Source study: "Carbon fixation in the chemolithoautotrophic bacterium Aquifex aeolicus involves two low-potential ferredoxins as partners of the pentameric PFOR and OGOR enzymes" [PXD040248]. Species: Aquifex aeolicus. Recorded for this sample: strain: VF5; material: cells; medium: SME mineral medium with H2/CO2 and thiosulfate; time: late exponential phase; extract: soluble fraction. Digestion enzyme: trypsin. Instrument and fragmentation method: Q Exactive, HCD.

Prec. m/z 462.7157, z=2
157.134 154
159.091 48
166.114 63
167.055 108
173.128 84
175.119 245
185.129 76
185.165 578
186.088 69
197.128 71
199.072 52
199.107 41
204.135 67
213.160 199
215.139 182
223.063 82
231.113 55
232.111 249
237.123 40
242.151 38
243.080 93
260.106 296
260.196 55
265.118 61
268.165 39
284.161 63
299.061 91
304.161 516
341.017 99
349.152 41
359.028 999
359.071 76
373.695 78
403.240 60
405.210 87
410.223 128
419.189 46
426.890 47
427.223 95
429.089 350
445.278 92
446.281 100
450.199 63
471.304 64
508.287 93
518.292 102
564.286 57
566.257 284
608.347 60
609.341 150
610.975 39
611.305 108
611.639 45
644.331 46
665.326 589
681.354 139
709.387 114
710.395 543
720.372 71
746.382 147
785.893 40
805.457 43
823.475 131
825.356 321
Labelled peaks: y1 175.119 | a2 232.111 | b2 260.106 | y2 304.161 | y3 419.189 | y4 566.257 | y5 665.326 | y6 825.356
Match: VC[+57.0215]VFDER
Reliability: very high, 99%
Mods: carbamidomethylation on C2 | Formula: C39H61N11O13S | Calculated mass: 923.4171 Da | Precursor error: -0.3 ppm | Bond coverage: 6 of 6 | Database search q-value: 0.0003 | From protein: GDP-mannose:di-myo-inositol-1,3'-phosphate beta-1,2-mannosyltransferase (mds, O67214) | Protein's organism: Aquifex aeolicus | Residues the ladder does not order: none